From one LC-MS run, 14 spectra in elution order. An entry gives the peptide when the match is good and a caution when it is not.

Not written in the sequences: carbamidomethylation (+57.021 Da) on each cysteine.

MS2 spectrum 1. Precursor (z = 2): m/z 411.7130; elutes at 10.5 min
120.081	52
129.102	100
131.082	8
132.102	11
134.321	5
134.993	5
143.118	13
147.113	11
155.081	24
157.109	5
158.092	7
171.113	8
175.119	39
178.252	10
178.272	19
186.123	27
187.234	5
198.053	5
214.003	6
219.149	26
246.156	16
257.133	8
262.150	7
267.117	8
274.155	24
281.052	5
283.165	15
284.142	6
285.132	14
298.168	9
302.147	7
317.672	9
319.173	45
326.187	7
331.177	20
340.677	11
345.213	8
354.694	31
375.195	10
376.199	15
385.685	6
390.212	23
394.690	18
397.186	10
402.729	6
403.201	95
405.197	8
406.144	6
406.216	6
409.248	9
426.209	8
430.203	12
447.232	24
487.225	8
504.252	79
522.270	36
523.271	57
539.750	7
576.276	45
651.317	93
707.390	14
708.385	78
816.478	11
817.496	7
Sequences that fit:
* (carb)-KFGQGSR | 0.85
* K(carb)FGQGSR | 0.05
Marked peaks (top candidate): [(175.119, "y1 +R"), (262.150, "y2 +S"), (447.232, "y4 +QG"), (651.317, "y6 +FG"), (319.173, "b2 +(carb)-KF"), (376.199, "b3 +G"), (504.252, "b4 +Q"), (157.109, "y1-18"), (158.092, "y1-17"), (430.203, "y4-17"), (302.147, "b2-17"), (487.225, "b4-17"), (403.201, "prec-17^2"), (120.081, "imm F")]

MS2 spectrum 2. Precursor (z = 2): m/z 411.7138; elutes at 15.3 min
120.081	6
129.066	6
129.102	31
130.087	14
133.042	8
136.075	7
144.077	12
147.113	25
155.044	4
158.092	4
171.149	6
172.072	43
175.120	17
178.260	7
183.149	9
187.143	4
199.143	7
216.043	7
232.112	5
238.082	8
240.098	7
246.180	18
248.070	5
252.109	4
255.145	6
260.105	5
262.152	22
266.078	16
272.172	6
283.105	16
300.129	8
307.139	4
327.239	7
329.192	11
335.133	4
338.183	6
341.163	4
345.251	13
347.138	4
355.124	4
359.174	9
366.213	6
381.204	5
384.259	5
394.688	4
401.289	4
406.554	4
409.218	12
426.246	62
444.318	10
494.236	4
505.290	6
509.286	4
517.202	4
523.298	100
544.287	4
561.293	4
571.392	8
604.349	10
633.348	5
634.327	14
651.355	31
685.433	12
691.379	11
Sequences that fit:
* (carb)-QQPPGPR | 0.90
Marked peaks: [(175.120, "y1 +R"), (272.172, "y2 +P"), (329.192, "y3 +G"), (426.246, "y4 +P"), (523.298, "y5 +P"), (262.152, "y5^2"), (651.355, "y6 +Q"), (172.072, "b1 +(carb)-Q"), (300.129, "b2 +Q"), (494.236, "b4 +PP"), (158.092, "y1-17"), (255.145, "y2-17"), (409.218, "y4-17"), (634.327, "y6-17"), (283.105, "b2-17"), (144.077, "a1")]

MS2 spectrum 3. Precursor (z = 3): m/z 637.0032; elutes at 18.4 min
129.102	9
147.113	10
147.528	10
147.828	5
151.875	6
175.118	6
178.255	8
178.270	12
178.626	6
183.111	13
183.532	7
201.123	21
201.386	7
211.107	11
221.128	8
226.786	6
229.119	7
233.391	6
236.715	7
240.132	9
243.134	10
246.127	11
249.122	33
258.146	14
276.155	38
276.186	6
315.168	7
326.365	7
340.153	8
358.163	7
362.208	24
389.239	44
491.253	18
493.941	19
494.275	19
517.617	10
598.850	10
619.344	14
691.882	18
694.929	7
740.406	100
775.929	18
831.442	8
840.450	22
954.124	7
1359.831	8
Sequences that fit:
* EVEAPGELNQKPRPSTR isolated at M+1 | 0.90
Marked peaks: [(175.118, "y1 +R"), (598.850, "y10^2"), (691.882, "y12^2 +GE"), (740.406, "y13^2 +P"), (775.929, "y14^2 +A"), (840.450, "y15^2 +E"), (229.119, "b2 +EV"), (358.163, "b3 +E"), (831.442, "y15-18^2"), (211.107, "b2-18"), (340.153, "b3-18"), (201.123, "a2")]

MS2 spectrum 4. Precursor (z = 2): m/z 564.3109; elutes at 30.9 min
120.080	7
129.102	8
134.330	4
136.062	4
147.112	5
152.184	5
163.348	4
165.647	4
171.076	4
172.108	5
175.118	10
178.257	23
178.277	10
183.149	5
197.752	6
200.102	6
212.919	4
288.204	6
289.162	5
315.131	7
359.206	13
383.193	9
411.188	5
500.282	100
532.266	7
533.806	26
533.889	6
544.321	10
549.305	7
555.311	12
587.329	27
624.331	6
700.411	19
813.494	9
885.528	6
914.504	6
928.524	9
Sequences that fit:
* QADIIGK(carb)PSR | 0.85
Marked peaks: [(175.118, "y1 +R"), (359.206, "y3 +PS"), (587.329, "y5 +GK(carb)"), (700.411, "y6 +I"), (813.494, "y7 +I"), (928.524, "y8 +D"), (500.282, "y9^2 +A"), (200.102, "b2 +QA"), (315.131, "b3 +D"), (411.188, "b4-17"), (172.108, "a2"), (555.311, "prec-18^2")]

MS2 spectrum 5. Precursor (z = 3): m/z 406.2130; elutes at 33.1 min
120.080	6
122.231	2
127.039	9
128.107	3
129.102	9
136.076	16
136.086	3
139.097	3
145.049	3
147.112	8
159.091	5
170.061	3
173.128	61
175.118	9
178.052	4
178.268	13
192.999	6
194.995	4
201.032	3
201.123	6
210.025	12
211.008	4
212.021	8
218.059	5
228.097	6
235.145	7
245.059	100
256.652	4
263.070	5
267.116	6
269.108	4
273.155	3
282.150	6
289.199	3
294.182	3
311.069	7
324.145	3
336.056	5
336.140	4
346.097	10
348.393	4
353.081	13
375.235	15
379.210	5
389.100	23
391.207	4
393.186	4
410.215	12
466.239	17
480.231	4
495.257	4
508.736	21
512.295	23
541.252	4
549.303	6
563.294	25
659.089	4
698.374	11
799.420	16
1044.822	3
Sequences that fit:
* (carb)-TKHMLPSGFR | 0.50
* TK(carb)HMLPSGFR | 0.35
Marked peaks (top candidate): [(175.118, "y1 +R"), (379.210, "y3 +GF"), (466.239, "y4 +S"), (563.294, "y5 +P"), (282.150, "y5^2"), (273.155, "b2 +(carb)-TK"), (410.215, "b3 +H"), (541.252, "b4 +M"), (393.186, "b3-17"), (120.080, "imm F")]

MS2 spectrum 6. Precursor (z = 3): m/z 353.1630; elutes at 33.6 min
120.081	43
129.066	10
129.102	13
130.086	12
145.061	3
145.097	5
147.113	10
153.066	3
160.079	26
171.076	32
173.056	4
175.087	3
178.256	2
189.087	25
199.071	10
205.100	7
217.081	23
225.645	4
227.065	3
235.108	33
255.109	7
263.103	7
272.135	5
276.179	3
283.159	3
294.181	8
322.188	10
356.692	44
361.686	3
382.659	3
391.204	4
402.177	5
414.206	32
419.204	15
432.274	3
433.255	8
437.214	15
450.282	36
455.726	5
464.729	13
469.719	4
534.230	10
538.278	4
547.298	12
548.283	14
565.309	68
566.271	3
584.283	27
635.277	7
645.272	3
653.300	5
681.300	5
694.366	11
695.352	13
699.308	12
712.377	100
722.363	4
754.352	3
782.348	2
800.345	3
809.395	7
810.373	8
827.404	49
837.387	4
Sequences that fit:
* M(ox)T(-h2o)DFDRFK | 0.90
Marked peaks: [(147.113, "y1 +K"), (294.181, "y2 +F"), (450.282, "y3 +R"), (225.645, "y3^2"), (565.309, "y4 +D"), (283.159, "y4^2"), (712.377, "y5 +F"), (356.692, "y5^2"), (827.404, "y6 +D"), (414.206, "y6^2"), (455.726, "y7^2 +T(-h2o)"), (382.659, "b6^2"), (129.102, "y1-18"), (130.086, "y1-17"), (432.274, "y3-18"), (433.255, "y3-17"), (547.298, "y4-18"), (548.283, "y4-17"), (694.366, "y5-18"), (695.352, "y5-17"), (809.395, "y6-18"), (810.373, "y6-17"), (171.076, "internal-T(-h2o)D-28"), (199.071, "internal-T(-h2o)D"), (235.108, "internal-DF-28"), (263.103, "internal-DF"), (272.135, "internal-DR"), (419.204, "internal-FDR"), (534.230, "internal-DFDR"), (566.271, "internal-FDRF"), (120.081, "imm F")]

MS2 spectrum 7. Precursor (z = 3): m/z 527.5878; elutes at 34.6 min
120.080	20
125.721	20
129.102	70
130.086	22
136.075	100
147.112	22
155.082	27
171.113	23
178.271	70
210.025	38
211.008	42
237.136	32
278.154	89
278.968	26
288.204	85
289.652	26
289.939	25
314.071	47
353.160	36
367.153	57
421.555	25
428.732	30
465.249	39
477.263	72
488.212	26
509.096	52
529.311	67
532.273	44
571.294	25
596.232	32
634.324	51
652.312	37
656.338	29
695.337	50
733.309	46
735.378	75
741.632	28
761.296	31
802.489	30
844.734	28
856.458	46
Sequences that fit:
* (carb)-AAHSEGHITAGLDMK | 0.30
Marked peaks: [(147.112, "y1 +K"), (278.154, "y2 +M"), (634.324, "y6"), (735.378, "y7 +T"), (596.232, "b6"), (733.309, "b7 +H"), (367.153, "b7^2"), (652.312, "b13^2"), (129.102, "y1-18"), (130.086, "y1-17")]

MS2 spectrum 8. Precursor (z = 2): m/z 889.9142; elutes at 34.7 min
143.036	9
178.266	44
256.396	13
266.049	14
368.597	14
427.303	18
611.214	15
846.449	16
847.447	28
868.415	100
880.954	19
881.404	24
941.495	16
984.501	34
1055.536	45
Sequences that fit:
* SYCAEIAHNVSSK(carb)NR | 0.35
Marked peaks: [(847.447, "y7"), (984.501, "y8 +H"), (1055.536, "y9 +A"), (611.214, "b5"), (881.404, "prec-17^2")]

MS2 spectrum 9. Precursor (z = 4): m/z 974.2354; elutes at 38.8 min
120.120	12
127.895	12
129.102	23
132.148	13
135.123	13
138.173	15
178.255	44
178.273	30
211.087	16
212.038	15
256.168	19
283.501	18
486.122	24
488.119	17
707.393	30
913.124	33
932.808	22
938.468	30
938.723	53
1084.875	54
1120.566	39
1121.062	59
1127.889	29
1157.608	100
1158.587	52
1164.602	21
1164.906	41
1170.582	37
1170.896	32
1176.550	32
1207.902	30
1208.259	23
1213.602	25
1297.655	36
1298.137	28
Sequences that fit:
* AALEQEAEEEKAPEKPEDVQEEKKPGEAEVVTVEK isolated at M+1 | 0.60
Marked peaks: [(1157.608, "y11"), (707.393, "y13^2 +KK"), (1120.566, "y20^2"), (1297.655, "y23^2 +PEK"), (938.468, "y33^4"), (256.168, "b3 +AAL"), (129.102, "y1-18"), (938.723, "y33^4 iso1"), (1121.062, "y20^2 iso1")]

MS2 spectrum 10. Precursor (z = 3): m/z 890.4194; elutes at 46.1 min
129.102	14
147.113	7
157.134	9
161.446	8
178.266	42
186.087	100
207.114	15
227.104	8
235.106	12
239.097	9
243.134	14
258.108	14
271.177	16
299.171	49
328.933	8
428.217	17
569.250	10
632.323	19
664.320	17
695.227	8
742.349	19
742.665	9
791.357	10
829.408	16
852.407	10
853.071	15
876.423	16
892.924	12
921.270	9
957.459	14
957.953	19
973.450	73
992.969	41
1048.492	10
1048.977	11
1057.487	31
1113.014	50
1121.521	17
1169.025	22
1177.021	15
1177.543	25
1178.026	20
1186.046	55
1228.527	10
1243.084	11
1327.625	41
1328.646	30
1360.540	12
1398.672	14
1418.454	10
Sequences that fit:
* (carb)-AALEQEAEEEKAPEKPEDVQEEK | 0.80
Marked peaks: [(147.113, "y1 +K"), (632.323, "y5"), (973.450, "y8 +PED"), (1327.625, "y11 +PEK"), (664.320, "y11^2"), (1398.672, "y12 +A"), (892.924, "y15^2 +EEK"), (957.459, "y16^2 +E"), (992.969, "y17^2 +A"), (1057.487, "y18^2 +E"), (1121.521, "y19^2 +Q"), (1186.046, "y20^2 +E"), (852.407, "y22^3 +AL"), (186.087, "b2 +(carb)-AA"), (299.171, "b3 +L"), (428.217, "b4 +E"), (129.102, "y1-18"), (1048.492, "y18-18^2"), (1048.977, "y18-17^2"), (1113.014, "y19-17^2"), (1177.021, "y20-18^2"), (1177.543, "y20-17^2"), (271.177, "a3"), (227.104, "internal-PE"), (243.134, "internal-LE"), (258.108, "internal-EQ"), (957.953, "y16^2 iso1")]

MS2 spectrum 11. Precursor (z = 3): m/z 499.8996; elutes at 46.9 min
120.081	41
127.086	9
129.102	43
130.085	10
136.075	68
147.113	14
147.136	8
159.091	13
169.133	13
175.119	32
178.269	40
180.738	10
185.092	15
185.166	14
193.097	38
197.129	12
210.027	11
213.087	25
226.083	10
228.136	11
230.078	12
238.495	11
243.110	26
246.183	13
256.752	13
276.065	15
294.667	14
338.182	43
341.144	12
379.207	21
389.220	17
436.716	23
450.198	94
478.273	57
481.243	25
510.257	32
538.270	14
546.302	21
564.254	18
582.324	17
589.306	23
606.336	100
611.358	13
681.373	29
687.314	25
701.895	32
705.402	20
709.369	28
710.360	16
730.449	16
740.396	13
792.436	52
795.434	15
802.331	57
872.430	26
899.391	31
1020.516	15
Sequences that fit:
* DNTFFYYNKER isolated at M+1 | 0.99
Marked peaks: [(175.119, "y1 +R"), (546.302, "y4 +NKE"), (709.369, "y5 +Y"), (872.430, "y6 +Y"), (436.716, "y6^2"), (510.257, "y7^2 +F"), (230.078, "b2 +DN"), (120.081, "imm F"), (136.075, "imm Y")]

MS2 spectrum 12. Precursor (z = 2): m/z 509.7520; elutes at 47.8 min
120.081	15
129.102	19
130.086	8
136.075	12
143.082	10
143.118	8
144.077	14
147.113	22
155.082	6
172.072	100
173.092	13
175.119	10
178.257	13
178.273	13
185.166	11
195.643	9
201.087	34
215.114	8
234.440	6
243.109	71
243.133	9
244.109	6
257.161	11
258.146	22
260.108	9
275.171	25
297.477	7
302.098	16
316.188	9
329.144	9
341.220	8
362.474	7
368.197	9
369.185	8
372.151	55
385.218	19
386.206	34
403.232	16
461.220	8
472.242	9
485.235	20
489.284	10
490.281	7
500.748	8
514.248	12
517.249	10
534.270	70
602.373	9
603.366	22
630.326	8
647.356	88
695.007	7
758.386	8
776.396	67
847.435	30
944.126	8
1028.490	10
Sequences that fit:
* (carb)-GAAELMQQK | 0.90
Marked peaks: [(147.113, "y1 +K"), (275.171, "y2 +Q"), (403.232, "y3 +Q"), (534.270, "y4 +M"), (647.356, "y5 +L"), (776.396, "y6 +E"), (847.435, "y7 +A"), (172.072, "b2 +(carb)-GA"), (243.109, "b3 +A"), (372.151, "b4 +E"), (485.235, "b5 +L"), (129.102, "y1-18"), (130.086, "y1-17"), (257.161, "y2-18"), (258.146, "y2-17"), (385.218, "y3-18"), (386.206, "y3-17"), (517.249, "y4-17"), (630.326, "y5-17"), (758.386, "y6-18"), (144.077, "a2"), (215.114, "a3"), (500.748, "prec-18^2"), (143.082, "internal-AA"), (173.092, "internal-AE-28"), (201.087, "internal-AE"), (243.133, "internal-EL"), (260.108, "internal-MQ")]

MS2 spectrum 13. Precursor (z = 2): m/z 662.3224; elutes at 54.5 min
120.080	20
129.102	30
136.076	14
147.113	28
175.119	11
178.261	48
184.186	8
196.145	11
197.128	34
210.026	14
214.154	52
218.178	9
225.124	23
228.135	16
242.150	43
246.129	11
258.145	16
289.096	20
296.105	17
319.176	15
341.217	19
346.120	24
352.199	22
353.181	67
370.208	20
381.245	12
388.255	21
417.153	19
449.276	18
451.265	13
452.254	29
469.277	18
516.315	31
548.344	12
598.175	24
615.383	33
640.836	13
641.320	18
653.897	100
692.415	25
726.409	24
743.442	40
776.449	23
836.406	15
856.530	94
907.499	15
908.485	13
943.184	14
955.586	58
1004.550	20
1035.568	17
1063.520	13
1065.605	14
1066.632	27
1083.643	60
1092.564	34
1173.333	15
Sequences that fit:
* (carb)-GMGGAMDLVSSKK | 0.40
Marked peaks: [(147.113, "y1 +K"), (449.276, "y4 +SSK"), (548.344, "y5 +V"), (776.449, "y7 +DL"), (907.499, "y8 +M"), (1035.568, "y10 +GA"), (1092.564, "y11 +G"), (289.096, "b3 +(carb)-GMG"), (346.120, "b4 +G"), (417.153, "b5 +A"), (129.102, "y1-18")]

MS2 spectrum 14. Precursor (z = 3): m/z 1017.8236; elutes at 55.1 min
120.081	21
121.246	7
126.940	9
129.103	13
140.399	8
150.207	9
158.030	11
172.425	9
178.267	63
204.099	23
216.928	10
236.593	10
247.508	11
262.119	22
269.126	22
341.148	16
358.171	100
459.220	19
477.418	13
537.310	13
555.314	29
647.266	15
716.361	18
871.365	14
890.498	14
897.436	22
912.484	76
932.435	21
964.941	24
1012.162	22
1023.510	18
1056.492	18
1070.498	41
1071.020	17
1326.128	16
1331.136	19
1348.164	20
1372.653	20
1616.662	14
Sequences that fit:
* (carb)-AFEGQAHSGKGPAGVELNSMQPVKETPGNA | 0.30
Marked peaks: [(204.099, "y2 +NA"), (358.171, "y4 +PG"), (459.220, "y5 +T"), (716.361, "y7 +KE"), (912.484, "y9 +PV"), (1372.653, "y13"), (1331.136, "y27^2"), (262.119, "b2 +(carb)-AF"), (647.266, "b6"), (871.365, "b8 +HS"), (1056.492, "b10 +GK"), (897.436, "b18^2"), (1070.498, "b21^2 +SMQ"), (341.148, "y4-17"), (1023.510, "y10-17"), (932.435, "b19-17^2"), (1012.162, "prec-17^3"), (269.126, "internal-PGN"), (555.314, "internal-PVKET"), (120.081, "imm F")]

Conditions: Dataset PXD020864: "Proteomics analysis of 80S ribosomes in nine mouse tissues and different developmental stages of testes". The sample originates from Mus musculus. Sample conditions: material: testis; time: adult; extract: 80S ribosome (monosome) proteins. For digestion, trypsin was used. The fragmentation method was HCD, and the measurements were made on Orbitrap Fusion Lumos.